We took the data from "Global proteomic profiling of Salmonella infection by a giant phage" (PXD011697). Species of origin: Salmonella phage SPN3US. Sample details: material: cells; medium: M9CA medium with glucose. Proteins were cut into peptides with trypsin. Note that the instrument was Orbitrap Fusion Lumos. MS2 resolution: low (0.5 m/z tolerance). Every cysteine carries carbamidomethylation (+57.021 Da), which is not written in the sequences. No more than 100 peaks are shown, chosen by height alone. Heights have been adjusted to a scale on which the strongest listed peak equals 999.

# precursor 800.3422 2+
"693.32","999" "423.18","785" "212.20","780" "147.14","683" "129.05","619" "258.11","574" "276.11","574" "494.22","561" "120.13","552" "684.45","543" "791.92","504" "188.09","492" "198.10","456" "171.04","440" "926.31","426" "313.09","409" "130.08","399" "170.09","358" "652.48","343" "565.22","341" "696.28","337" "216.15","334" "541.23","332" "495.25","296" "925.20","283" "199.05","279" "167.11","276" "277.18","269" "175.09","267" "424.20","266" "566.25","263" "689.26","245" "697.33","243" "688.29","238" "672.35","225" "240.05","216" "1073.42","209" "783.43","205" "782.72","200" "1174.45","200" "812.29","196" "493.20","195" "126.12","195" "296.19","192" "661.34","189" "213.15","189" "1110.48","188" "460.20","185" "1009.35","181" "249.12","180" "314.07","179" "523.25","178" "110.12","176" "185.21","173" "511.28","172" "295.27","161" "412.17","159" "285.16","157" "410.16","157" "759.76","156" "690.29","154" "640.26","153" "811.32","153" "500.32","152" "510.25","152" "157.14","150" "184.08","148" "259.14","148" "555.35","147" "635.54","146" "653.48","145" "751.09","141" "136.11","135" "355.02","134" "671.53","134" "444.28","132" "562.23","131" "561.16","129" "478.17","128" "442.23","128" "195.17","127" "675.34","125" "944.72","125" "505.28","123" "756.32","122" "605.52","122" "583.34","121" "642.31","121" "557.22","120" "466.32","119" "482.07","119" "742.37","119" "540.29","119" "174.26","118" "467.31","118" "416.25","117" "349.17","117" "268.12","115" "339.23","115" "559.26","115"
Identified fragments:
147.14,y1+
276.11,y2+
423.18,y3+
494.22,y4+
565.22,y5+
696.28,y6+
811.32,y7+
216.15,b2+
313.09,b3+
675.34,b6+
129.05,y1-H2O+
258.11,y2-H2O+
198.10,b2-H2O+
410.16,b4-NH3+
510.25,b5-H2O+
188.09,a2+
285.16,a3+
120.13,imm. F
424.20,y3+ iso1
Best hit: QSPNTM[Oxidation]NDMAAFEK (high, 95%)
Elemental formula: C65H102N18O25S2; Theoretical neutral mass: 1598.6705 Da; Share of listed intensity explained: 31%; Bond coverage: 10 of 13; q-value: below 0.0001; Precursor neutral mass: 1598.670 Da; Order not shown by the fragments: Q1-S2, N4-M6